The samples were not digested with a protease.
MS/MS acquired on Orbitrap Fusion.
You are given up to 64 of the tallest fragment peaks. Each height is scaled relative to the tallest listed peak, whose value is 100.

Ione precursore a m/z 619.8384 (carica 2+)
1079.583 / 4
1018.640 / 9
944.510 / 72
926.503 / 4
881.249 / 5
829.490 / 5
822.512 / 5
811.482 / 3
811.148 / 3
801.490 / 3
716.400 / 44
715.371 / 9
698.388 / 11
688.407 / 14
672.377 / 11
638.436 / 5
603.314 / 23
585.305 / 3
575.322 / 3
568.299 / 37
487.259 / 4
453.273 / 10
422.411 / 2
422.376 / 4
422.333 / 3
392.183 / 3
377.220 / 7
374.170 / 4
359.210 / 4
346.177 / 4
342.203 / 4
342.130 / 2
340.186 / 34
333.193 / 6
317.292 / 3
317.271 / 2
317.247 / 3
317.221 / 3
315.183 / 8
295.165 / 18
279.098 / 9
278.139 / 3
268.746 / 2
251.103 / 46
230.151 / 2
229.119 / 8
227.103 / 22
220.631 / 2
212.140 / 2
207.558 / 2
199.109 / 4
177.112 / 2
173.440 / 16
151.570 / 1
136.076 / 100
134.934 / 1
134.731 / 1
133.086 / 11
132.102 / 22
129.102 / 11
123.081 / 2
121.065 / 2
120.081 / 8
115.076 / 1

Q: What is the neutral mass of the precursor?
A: Using (m/z − 1.00728) × 2, the mass is 1237.662 Da.

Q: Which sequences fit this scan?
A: KTFPEIIDYL (0.99)

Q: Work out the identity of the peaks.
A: 136.076 -> immonium Y, 944.510 -> b8, 251.103 -> int DY-CO, 716.400 -> b6, 568.299 -> int PEIID, 340.186 -> int PEI, 603.314 -> b5, 132.102 -> y1, 227.103 -> int PE, 295.165 -> y2, 688.407 -> a6, 698.388 -> b6-H2O, 453.273 -> int PEII, 279.098 -> int DY, 229.119 -> int ID, 120.081 -> immonium F, 377.220 -> b3, 829.490 -> b7, 346.177 -> int TFP, 374.170 -> int FPE, 926.503 -> b8-H2O, 342.203 -> int IID, 199.109 -> int PE-CO, 359.210 -> b3-H2O, 487.259 -> int FPEI, 801.490 -> a7, 811.482 -> b7-H2O, 585.305 -> b5-H2O, 392.183 -> y3-H2O, 575.322 -> a5, 212.140 -> b2-H2O, 230.151 -> b2

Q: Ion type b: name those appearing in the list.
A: b2, b3, b5, b6, b7 and b8.

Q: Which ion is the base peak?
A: The m/z 136.076 peak is immonium Y, meaning the immonium ion of tyrosine.